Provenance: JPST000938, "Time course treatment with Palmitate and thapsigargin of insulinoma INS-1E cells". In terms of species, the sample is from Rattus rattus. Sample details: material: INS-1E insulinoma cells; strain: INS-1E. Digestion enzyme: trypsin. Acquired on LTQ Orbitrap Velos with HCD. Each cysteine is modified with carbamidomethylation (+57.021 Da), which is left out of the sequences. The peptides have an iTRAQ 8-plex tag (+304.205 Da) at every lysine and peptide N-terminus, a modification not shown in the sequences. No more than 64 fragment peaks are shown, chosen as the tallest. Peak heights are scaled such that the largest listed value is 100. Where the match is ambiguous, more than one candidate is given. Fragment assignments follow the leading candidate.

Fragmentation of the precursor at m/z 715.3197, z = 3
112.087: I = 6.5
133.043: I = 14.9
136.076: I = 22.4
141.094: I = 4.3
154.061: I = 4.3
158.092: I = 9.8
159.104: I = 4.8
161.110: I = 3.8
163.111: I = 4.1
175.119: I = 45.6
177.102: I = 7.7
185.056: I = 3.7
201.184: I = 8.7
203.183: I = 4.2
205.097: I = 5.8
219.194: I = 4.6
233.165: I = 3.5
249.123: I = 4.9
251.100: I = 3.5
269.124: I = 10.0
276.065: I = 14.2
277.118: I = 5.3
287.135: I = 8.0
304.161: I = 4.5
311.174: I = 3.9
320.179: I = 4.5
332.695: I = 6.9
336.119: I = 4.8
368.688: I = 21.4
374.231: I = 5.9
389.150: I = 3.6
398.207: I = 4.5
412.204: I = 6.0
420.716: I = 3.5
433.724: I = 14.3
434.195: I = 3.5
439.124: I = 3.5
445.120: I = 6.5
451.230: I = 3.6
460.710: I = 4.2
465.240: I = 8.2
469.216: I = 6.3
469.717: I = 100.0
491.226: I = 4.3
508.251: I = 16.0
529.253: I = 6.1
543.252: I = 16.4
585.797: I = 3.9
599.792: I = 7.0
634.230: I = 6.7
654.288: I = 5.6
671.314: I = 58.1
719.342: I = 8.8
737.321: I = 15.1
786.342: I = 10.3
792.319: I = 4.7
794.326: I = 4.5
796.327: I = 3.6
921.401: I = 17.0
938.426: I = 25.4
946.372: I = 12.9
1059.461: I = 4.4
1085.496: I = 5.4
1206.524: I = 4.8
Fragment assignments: 469.717 [b(5)++], 671.314 [y(5)], 175.119 [y(1)], 938.426 [b(5)], 136.076 [imm. Y], 368.688 [b(3)++], 921.401 [b(5)-NH3], 543.252 [b(6)++], 508.251 [y(4)], 737.321 [b(9)++], 133.043 [imm. C(cam)], 276.065 [int. CD], 946.372 [y(7)], 786.342 [y(6)], 158.092 [y(1)-NH3], 719.342 [b(3)-NH3], 465.240 [b(1)], 287.135 [y(2)-NH3], 177.102 [int. GF-CO], 599.792 [b(7)++], 112.087 [imm. R-NH3], 412.204 [b(4)++], 205.097 [int. GF], 654.288 [y(5)-NH3], 1085.496 [b(6)], 277.118 [int. FE], 249.123 [int. FE-CO], 336.119 [int. DYG], 1206.524 [y(9)], 304.161 [y(2)], 1059.461 [y(8)], 491.226 [y(4)-NH3], 460.710 [b(5)-H2O++], 311.174 [b(2)++], 451.230 [y(3)], 389.150 [int. LCD], 439.124 [int. CDY]
Sequences that fit:
1) CRDSDFLCDYGFER [0.99]
Chemical formula: C84[13C]7H134N25[15N]O30S2
Theoretical neutral mass: 2142.9406 Da
Matched intensity: 78%
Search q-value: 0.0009
Protein match: Sortilin-related VPS10 domain containing receptor 2 (Sorcs2, D3ZW09)
Position in protein: 706-719
Measured neutral mass: 2142.937 Da